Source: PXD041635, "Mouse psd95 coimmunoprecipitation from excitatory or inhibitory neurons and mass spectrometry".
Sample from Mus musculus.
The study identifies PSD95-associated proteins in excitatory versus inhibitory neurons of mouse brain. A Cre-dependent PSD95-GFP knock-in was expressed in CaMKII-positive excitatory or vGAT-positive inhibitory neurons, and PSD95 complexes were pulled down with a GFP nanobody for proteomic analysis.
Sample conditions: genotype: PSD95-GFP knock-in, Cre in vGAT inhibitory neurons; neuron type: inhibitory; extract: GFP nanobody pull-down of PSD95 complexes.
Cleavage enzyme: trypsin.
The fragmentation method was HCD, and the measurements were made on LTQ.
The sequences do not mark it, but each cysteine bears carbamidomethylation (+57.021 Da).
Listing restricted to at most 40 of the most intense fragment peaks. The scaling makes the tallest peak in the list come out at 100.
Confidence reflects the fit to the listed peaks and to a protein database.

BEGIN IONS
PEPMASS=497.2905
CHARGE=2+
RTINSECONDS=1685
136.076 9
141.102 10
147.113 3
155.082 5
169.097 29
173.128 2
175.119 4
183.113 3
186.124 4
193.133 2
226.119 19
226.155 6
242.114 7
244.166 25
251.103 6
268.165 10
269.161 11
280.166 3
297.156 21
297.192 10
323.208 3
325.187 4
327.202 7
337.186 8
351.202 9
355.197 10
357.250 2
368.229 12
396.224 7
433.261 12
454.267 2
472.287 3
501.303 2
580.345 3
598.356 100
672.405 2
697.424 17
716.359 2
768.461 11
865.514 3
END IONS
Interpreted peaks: 598.356 y6, 169.097 int. PA, 244.166 y2, 297.156 b4, 226.119 b3, 697.424 y7, 433.261 y9(2+), 368.229 a5, 768.461 y8, 269.161 a4, 268.165 int. PAV, 355.197 int. PGSL, 141.102 int. PA-CO, 396.224 b5, 242.114 int. PGS, 226.155 y2-H2O, 155.082 int. GP, 325.187 int. GPAV, 580.345 y6-H2O, 865.514 y9, 147.113 y1, 501.303 y5, 357.250 y3
Best hit: AGPAVPGSLPK
Match confidence: near certain
Modifications: none
Chemical formula: C45H76N12O13
Theoretical neutral mass: 992.5655 Da
Precursor error: +1.0 ppm
Share of listed intensity explained: 81%
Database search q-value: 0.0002
Order taken from the database: A1-G2, G7-S8